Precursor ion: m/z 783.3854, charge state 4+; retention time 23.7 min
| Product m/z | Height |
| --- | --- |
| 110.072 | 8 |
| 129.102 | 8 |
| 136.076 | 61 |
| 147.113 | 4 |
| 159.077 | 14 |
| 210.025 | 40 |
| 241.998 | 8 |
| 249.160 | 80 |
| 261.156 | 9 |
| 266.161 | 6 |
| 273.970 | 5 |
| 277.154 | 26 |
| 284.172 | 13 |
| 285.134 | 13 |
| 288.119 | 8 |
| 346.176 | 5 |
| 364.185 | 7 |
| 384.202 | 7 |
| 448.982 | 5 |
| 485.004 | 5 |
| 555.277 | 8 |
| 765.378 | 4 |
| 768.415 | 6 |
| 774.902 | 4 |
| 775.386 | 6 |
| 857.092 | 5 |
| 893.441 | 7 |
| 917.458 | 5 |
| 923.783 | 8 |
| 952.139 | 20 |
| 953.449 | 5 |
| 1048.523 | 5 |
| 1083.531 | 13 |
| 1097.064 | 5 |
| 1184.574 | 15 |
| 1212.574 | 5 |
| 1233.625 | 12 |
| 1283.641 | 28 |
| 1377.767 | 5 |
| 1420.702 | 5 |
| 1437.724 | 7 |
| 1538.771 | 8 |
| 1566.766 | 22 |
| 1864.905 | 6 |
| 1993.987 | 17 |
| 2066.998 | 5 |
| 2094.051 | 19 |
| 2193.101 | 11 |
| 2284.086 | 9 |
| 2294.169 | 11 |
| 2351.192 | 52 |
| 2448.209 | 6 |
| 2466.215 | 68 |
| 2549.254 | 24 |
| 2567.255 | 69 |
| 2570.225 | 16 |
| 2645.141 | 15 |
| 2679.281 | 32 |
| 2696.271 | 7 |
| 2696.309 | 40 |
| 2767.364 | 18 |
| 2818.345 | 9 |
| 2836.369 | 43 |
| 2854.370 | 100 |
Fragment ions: 147.113 [y1], 284.172 [y2], 768.415 [y6], 1083.531 [y8], 1212.574 [y9], 1437.724 [y11], 1538.771 [y12], 2094.051 [y17], 2193.101 [y18], 1097.064 [y18++], 2294.169 [y19], 2351.192 [y20], 2466.215 [y21], 1233.625 [y21++], 2567.255 [y22], 2696.309 [y23], 2767.364 [y24], 2854.370 [y25], 952.139 [y25+++], 277.154 [b2], 364.185 [b3], 129.102 [y1-H2O], 266.161 [y2-H2O], 1420.702 [y11-NH3], 2448.209 [y21-H2O], 2549.254 [y22-H2O], 2679.281 [y23-NH3], 2836.369 [y25-H2O], 346.176 [b3-H2O], 249.160 [a2], 159.077 [int(SA)], 285.134 [int(FH)], 288.119 [int(SAE)], 384.202 [int(FHV)], 110.072 [Imm-H], 136.076 [Imm-Y]
Candidates, best first:
- YLSAETN[Deamidated]GTVVANRDTPKEWETFHVHK (80%)
- something else (20%)
Measured neutral mass: 3129.512 Da

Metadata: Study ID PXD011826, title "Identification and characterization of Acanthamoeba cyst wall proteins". The analysed material came from Acanthamoeba castellanii str. Neff. Sample details: strain: Neff; material: purified mature cyst walls. The protease used was trypsin.